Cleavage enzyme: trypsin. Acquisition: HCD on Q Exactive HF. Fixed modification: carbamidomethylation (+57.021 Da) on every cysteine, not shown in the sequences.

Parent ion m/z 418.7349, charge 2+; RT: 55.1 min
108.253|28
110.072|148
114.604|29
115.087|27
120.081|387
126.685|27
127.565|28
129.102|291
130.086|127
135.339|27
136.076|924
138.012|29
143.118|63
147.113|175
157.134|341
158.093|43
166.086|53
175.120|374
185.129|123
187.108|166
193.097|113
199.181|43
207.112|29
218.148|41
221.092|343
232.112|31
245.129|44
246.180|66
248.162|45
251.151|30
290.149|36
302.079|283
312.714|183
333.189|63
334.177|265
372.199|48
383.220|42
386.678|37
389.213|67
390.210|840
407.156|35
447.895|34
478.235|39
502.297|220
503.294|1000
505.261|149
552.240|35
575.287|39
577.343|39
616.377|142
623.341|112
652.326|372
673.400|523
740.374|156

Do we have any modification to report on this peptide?
The answer is no.

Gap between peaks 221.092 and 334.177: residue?
Difference 113.085, in line with leucine or isoleucine (L/I) (residue mass 113.084).

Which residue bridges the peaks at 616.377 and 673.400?
Observed 57.023, residue mass 57.021, matched to glycine (G).

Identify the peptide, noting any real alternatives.
YGILGTGR [0.99]

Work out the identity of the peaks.
136.076: imm(Y) | 158.093: y1-NH3 | 175.120: y1 | 193.097: a2 | 221.092: b2 | 333.189: y3 | 334.177: b3 | 372.199: y4-H2O | 390.210: y4 | 503.294: y5 | 616.377: y6 | 673.400: y7

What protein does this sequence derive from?
Choloylglycine hydrolase (BSQ49_09075, A0A3Q8CKN1, Liquorilactobacillus hordei), residues 51 to 58.

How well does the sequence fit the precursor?
Calculated m/z 418.7349 implies an error of +0.1 ppm.

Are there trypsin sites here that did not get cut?
No, none.